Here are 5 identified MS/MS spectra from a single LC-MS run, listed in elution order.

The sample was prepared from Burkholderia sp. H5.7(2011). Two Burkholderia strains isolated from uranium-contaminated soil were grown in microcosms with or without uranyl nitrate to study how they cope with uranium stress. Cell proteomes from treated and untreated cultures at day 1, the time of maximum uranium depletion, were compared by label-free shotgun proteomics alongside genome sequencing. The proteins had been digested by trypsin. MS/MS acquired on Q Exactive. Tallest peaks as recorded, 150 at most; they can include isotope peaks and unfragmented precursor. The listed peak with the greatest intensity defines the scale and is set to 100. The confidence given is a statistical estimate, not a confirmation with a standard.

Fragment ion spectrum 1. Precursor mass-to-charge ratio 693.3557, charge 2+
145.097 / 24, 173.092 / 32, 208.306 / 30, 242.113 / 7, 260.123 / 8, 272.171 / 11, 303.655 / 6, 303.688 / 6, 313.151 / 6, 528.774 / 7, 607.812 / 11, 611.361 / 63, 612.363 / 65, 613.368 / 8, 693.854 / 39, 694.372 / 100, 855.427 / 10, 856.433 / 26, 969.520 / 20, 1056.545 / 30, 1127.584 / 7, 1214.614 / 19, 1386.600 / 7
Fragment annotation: 611.361 (y5), 173.092 (b2), 145.097 (a2), 272.171 (y2), 855.427 (y7), 260.123 (b3), 242.113 (b3-H2O), 313.151 (b4-H2O)
ID: TASASLEDPNKPR (probable)
Precursor mass error: +1.6 ppm

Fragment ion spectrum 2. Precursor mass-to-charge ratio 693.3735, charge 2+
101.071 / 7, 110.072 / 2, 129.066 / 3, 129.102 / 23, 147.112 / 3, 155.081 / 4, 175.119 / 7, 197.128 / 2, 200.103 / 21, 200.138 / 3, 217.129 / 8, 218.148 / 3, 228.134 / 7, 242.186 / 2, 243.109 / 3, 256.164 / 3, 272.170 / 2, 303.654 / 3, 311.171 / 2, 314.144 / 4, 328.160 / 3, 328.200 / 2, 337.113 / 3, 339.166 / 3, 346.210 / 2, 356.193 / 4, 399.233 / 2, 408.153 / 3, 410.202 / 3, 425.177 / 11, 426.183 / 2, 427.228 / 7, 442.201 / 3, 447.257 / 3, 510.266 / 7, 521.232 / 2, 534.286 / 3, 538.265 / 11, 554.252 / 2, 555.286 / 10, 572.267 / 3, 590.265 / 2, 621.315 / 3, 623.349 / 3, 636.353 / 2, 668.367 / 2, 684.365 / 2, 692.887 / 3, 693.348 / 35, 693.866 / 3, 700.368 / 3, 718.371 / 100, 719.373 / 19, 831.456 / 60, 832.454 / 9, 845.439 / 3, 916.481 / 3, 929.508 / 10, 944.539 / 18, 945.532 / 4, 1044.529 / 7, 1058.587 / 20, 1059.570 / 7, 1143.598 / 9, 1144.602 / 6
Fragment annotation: 718.371 (y6), 831.456 (y7), 129.102 (y1-H2O), 200.103 (QA internal), 719.373 (y6 iso1), 538.265 (b5-NH3), 555.286 (b5), 832.454 (y7 iso1), 101.071 (a1), 427.228 (b4), 147.112 (y1), 410.202 (b4-NH3), 684.365 (p-H2O^2), 668.367 (b6), 399.233 (a4)
ID: QQLGQLQAEKDK (probable)
Precursor mass error: +1.0 ppm

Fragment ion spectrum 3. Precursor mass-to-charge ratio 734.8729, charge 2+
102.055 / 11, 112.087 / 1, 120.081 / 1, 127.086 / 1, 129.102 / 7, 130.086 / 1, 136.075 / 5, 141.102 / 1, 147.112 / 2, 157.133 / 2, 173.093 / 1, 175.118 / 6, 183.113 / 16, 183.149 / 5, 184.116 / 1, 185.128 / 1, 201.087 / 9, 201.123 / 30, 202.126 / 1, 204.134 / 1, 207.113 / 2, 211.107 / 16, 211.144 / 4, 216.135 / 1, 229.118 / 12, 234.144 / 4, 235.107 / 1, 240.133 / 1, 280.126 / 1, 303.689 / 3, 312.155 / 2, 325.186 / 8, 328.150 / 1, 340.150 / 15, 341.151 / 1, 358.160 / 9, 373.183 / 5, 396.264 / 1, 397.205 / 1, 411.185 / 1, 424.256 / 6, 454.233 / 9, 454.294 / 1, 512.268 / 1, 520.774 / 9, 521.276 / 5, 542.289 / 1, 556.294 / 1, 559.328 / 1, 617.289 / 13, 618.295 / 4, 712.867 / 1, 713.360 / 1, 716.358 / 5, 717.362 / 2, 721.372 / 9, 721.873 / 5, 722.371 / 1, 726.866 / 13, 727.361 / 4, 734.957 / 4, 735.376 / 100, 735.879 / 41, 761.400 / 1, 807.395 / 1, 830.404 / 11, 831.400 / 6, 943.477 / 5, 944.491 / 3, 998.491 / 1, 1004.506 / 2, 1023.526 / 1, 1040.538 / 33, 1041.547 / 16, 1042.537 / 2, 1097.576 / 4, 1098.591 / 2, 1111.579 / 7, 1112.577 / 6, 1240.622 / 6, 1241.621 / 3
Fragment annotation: 1040.538 (y9), 201.123 (a2), 211.107 (b2-H2O), 1041.547 (y9 iso1), 340.150 (b3-H2O), 617.289 (y5), 229.118 (b2), 830.404 (y7), 102.055 (a1), 201.087 (EA internal), 454.233 (y4), 358.160 (b3), 520.774 (y9^2), 325.186 (PLN internal), 1111.579 (y10), 129.102 (y1-H2O), 424.256 (PLNV internal), 1240.622 (y11), 831.400 (y7 iso1), 1112.577 (y10 iso1), 136.075 (Imm-Y), 521.276 (y9^2 iso1), 943.477 (y8), 183.149 (PL-CO internal), 716.358 (y6), 234.144 (y2), 618.295 (y5 iso1), 211.144 (PL internal), 1241.621 (y11 iso1), 147.112 (y1), 717.362 (y6 iso1), 998.491 (b9-NH3), 202.126 (a2 iso1), 556.294 (y10^2), 341.151 (b3-H2O iso1), 411.185 (b4-H2O), 1023.526 (y9-NH3), 397.205 (y3), 173.093 (EA-CO internal), 512.268 (y9-NH3^2), 130.086 (y1-NH3), 216.135 (y2-H2O)
ID: EVEAPLNVYGYSK (confident)
Precursor mass error: +4.5 ppm

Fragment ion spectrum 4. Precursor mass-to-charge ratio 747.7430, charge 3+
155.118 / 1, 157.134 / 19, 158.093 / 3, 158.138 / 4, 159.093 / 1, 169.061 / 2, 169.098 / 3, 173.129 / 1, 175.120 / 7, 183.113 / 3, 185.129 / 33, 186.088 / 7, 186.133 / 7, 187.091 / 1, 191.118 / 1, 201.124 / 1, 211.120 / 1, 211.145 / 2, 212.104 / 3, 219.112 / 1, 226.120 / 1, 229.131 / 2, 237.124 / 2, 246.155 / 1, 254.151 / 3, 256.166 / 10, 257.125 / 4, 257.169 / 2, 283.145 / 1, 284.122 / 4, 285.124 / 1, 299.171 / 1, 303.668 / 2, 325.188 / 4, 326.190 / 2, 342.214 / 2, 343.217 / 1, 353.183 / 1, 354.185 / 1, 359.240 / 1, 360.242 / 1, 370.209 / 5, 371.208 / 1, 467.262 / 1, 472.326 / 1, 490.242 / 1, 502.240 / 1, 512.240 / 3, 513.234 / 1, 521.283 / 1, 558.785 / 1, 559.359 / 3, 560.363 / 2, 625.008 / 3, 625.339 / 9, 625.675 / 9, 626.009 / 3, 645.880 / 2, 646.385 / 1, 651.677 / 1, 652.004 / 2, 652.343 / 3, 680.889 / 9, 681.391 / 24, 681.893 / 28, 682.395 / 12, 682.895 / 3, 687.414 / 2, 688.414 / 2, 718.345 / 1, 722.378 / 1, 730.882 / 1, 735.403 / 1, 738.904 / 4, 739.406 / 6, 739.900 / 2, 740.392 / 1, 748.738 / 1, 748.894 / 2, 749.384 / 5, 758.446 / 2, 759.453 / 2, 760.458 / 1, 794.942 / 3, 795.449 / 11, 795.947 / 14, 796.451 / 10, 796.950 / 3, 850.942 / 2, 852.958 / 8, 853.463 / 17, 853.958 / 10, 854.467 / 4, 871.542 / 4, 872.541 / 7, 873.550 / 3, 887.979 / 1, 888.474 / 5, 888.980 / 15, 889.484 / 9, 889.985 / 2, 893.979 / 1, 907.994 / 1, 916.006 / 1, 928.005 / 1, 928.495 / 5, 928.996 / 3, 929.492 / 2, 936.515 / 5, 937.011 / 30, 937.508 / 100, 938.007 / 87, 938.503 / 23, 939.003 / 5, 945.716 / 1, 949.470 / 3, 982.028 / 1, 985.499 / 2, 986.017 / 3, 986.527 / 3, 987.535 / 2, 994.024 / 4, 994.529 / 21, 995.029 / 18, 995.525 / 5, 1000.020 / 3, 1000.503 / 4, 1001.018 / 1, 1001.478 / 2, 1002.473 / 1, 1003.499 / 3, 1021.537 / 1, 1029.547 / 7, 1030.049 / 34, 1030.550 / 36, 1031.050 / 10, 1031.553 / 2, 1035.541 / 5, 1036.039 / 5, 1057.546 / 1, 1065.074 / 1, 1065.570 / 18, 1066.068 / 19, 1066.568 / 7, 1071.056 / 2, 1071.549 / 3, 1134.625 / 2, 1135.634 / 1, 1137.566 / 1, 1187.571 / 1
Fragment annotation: 185.129 (b2), 157.134 (a2), 256.166 (b3), 680.889 (y12^2), 175.120 (y1), 186.133 (b2 iso1), 370.209 (b4), 749.384 (b8-NH3), 936.515 (y17^2), 871.542 (y8), 158.138 (a2 iso1), 158.093 (y1-NH3), 559.359 (y5), 794.942 (y14^2), 342.214 (y3-NH3), 257.169 (b3 iso1), 687.414 (y6), 229.131 (y2-NH3), 560.363 (y5 iso1), 758.446 (y7), 359.240 (y3), 353.183 (b4-NH3), 887.979 (y16^2), 246.155 (y2), 467.262 (b5), 343.217 (y3-NH3 iso1), 472.326 (y4)
ID: IAANPADLDARFDLAQSLIAR (confident)
Precursor mass error: +7.1 ppm

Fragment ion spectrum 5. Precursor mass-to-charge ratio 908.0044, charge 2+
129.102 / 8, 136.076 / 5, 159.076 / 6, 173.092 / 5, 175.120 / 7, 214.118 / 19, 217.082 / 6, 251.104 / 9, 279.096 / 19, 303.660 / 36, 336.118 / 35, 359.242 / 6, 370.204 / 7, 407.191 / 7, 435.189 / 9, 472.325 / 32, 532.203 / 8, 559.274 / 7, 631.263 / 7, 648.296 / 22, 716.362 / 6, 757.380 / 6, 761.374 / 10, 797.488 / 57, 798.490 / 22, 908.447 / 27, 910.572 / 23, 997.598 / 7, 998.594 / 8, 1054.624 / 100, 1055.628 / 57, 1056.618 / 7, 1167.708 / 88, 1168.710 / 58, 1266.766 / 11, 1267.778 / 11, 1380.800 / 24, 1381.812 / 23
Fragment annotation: 1054.624 (y10), 1167.708 (y11), 1168.710 (y11 iso1), 797.488 (y7), 1055.628 (y10 iso1), 336.118 (b3), 472.325 (y4), 1380.800 (y13), 910.572 (y8), 1381.812 (y13 iso1), 798.490 (y7 iso1), 648.296 (b6), 214.118 (VN internal), 279.096 (b2), 1266.766 (y12), 1267.778 (y12 iso1), 761.374 (b7), 435.189 (b4), 251.104 (a2), 998.594 (y9 iso1), 532.203 (b5-NH3), 175.120 (y1), 997.598 (y9), 631.263 (b6-NH3), 407.191 (a4), 359.242 (y3), 136.076 (Imm-Y)
ID: DYGVNVLGSLPLDIAIR (confident)
Precursor mass error: +0.2 ppm